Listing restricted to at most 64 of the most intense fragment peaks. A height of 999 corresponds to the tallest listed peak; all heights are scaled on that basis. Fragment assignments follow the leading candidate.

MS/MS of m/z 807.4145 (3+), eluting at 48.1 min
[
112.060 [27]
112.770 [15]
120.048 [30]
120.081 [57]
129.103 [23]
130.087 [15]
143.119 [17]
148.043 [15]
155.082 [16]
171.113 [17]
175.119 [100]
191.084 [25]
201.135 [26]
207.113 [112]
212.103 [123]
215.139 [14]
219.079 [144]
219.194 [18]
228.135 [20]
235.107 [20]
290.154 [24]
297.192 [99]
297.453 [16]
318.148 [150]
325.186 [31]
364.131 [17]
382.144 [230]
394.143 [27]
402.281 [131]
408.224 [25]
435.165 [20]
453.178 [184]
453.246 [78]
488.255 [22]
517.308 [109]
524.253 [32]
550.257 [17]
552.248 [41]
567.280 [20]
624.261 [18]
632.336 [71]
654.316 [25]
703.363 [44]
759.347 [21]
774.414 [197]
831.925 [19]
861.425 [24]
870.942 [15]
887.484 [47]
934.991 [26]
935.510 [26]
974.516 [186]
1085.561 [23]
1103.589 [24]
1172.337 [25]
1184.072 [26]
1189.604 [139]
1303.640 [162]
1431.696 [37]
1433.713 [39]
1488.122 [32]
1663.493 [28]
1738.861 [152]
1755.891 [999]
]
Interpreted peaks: 120.081 -> immonium F; 143.119 -> internal-AV-CO; 155.082 -> internal-PG; 171.113 -> internal-AV; 175.119 -> y1; 191.084 -> internal-M[Oxidation]A-CO; 207.113 -> a2; 212.103 -> internal-PGG; 219.079 -> internal-M[Oxidation]A; 228.135 -> internal-GGL; 235.107 -> b2; 318.148 -> internal-M[Oxidation]AV; 325.186 -> internal-LPGG; 364.131 -> b3-H2O; 382.144 -> b3; 402.281 -> y3; 435.165 -> b4-H2O; 453.178 -> b4; 453.246 -> internal-PGGLQ; 517.308 -> y4; 524.253 -> a5; 552.248 -> b5; 632.336 -> y5; 703.363 -> y6; 774.414 -> y7; 887.484 -> y8; 934.991 -> y18++; 974.516 -> y9; 1085.561 -> y10-NH3; 1189.604 -> y11; 1303.640 -> y12; 1431.696 -> y13; 1738.861 -> y17-NH3; 1755.891 -> y17
Candidates, best first:
#1 SFM[Oxidation]AVLPGGLQNSQSLAADDKVR | 0.99
Modified residues: oxidation on M3
Chemical formula: C103H170N30O35S
Calculated mass: 2419.2166 Da
Precursor mass error: +2.1 ppm
Share of listed intensity explained: 83%
Bonds covered: 16 of 22
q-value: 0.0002
Precursor neutral mass: 2419.222 Da
Residues the ladder does not order: S1-F2, P7-L10, S13-Q14, K21-V22

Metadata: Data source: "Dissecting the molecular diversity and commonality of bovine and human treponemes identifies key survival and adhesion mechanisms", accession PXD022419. Sample conditions: organism: Treponema pedis; material: cell pellet. Proteins were digested with trypsin. Instrument = Q Exactive.